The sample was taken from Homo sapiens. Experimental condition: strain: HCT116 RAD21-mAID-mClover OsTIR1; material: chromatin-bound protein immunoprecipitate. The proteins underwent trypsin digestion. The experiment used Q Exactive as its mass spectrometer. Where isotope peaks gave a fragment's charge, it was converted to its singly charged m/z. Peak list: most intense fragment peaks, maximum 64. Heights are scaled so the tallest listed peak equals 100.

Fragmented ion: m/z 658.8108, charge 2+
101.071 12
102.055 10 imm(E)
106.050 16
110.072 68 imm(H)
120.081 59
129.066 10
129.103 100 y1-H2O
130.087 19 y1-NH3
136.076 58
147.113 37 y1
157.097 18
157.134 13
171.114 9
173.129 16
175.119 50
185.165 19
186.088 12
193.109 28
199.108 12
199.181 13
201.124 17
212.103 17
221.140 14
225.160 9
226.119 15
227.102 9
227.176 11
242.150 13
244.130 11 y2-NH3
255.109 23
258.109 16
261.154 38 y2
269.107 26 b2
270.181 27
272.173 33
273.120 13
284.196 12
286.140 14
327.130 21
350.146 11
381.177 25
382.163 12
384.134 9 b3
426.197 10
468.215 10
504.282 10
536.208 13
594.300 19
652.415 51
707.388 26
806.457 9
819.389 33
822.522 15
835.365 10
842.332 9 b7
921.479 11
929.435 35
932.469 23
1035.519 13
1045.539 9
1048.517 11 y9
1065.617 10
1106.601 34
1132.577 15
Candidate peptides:
#1 HMDITEDLTNK	0.99
Mods: none | Chemical formula: C54H89N15O21S | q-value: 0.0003 | Protein: Nucleosome-remodeling factor subunit BPTF (BPTF, Q12830) | Protein positions: 530-540 | Taxon: Homo sapiens | Order not fixed by the main ion series: H1-M2, I4-D7, L8-T9